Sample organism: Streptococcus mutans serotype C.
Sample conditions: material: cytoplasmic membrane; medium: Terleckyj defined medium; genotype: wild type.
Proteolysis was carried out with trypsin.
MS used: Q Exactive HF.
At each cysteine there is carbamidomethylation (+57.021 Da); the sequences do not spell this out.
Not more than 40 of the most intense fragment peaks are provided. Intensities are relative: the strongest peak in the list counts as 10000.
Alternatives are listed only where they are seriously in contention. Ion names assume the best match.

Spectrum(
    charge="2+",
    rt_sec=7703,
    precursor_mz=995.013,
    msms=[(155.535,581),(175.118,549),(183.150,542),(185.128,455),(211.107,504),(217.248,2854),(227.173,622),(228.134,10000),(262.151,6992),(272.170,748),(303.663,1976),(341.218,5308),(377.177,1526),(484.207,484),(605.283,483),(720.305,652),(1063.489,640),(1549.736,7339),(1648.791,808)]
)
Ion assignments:
* 175.118 = y1
* 262.151 = y2
* 377.177 = y3
* 605.283 = y5
* 1063.489 = y9
* 1549.736 = y13
* 1648.791 = y14
* 228.134 = b2
* 341.218 = b3
* 211.107 = b2-NH3
Candidate: VQIVPLFETIEDLDN[+0.9840]SR, 0.99
PTMs: deamidation on N15
Chemical formula: C88H141N21O31
Backbone bonds with an ion: 8 of 16
Source protein: Phosphoenolpyruvate carboxylase (ppc, Q8DV10)
Protein positions: 520-536
Organism: Streptococcus mutans
Precursor neutral mass: 1988.011 Da
Residues the ladder does not order: V1-Q2, P5-E8, T9-D12, L13-D14